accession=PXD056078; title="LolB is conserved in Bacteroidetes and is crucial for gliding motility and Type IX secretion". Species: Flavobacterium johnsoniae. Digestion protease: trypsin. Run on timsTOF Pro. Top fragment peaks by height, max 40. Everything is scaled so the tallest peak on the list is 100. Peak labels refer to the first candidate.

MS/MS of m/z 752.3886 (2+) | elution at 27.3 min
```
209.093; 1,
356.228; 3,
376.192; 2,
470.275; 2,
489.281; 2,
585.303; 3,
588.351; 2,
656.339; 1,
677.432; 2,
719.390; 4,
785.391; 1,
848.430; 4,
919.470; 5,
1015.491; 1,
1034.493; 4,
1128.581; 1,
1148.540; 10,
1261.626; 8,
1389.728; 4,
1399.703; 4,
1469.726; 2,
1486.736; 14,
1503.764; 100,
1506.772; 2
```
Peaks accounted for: 376.192 (y3 +SNR), 489.281 (y4 +L), 588.351 (y5 +V), 719.390 (y6 +M), 848.430 (y7 +E), 919.470 (y8 +A), 1034.493 (y9 +D), 1148.540 (y10 +N), 1261.626 (y11 +L), 1389.728 (y12 +K), 356.228 (b3 +NKL), 470.275 (b4 +N), 585.303 (b5 +D), 656.339 (b6 +A), 785.391 (b7 +E), 1015.491 (b9 +MV), 1128.581 (b10 +L), 1503.764 (p)
Interpretation: NKLNDAEMVLSNR - 99%
Mods: none | Calculated mass: 1502.7511 Da | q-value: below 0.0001 | Species: Flavobacterium johnsoniae | Observed mass: 1502.763 Da